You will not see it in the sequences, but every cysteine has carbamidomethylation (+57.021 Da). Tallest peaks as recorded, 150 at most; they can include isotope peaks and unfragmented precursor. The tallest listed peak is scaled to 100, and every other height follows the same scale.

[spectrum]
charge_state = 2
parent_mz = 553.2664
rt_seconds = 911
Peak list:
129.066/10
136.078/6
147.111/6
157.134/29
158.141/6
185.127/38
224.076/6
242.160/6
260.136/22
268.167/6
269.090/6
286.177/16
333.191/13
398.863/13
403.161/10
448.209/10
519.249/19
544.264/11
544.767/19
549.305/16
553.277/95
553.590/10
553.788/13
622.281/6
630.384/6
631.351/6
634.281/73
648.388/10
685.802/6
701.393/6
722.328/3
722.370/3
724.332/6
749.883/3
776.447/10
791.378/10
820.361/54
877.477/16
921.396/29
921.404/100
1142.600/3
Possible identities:
#1 AITWDADGTR 0.99
Modified residues: none | Theoretical neutral mass: 1104.5200 Da | Precursor error: -1.6 ppm | Cleavages seen: 6 of 9 | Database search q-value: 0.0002 | Observed mass: 1104.518 Da | Order taken from the database: A1-I2, G8-R10
Peak assignments: a2 at 157.13, b2 at 185.13, b3-H2O at 268.17, b3 at 286.18, y3 at 333.19, internal TWD at 403.16, y4 at 448.21, y5 at 519.25, p-H2O++ at 544.26, y6 at 634.28, y7 at 820.36, y8 at 921.40

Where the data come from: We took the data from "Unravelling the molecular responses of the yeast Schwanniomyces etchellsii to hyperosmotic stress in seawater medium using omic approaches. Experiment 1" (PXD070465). The sample: organism: Schwanniomyces etchellsii; strain: CECT 11406; material: yeast cells. Digestion was done with trypsin. Note that the instrument was TripleTOF 6600+.